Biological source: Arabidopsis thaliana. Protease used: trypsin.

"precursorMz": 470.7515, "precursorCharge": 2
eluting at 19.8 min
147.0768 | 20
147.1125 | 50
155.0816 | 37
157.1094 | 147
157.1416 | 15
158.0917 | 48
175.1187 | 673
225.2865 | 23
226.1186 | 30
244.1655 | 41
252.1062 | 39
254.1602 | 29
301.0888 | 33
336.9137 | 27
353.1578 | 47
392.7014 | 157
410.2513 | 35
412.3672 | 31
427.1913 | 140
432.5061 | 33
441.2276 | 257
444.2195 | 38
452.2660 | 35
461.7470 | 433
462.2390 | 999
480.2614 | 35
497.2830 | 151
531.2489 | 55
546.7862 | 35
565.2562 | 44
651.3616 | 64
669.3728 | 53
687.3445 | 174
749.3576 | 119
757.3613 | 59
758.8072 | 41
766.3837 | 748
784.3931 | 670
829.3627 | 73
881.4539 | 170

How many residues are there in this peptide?
Residue count: 9.

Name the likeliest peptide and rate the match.
RPGVSPGDR, 99%

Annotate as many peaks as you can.
462.24 (precursor-NH3²⁺) | 766.38 (b8) | 175.12 (y1) | 784.39 (y8) | 461.75 (precursor-H2O²⁺) | 687.34 (y7) | 392.70 (y8²⁺) | 497.28 (b5) | 157.11 (y1-H2O) | 427.19 (y4-NH3) | 749.36 (b8-NH3) | 651.36 (b7) | 531.25 (y5) | 158.09 (y1-NH3) | 444.22 (y4) | 155.08 (internal PG) | 410.25 (b4) | 480.26 (b5-NH3) | 254.16 (b2)

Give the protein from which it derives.
Probable rRNA-processing protein EBP2 homolog (EBP2, Q9LUJ5), residues 225 to 233 (not unique: other genes encoding it, 1).

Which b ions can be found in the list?
b2, b4, b5, b7 and b8.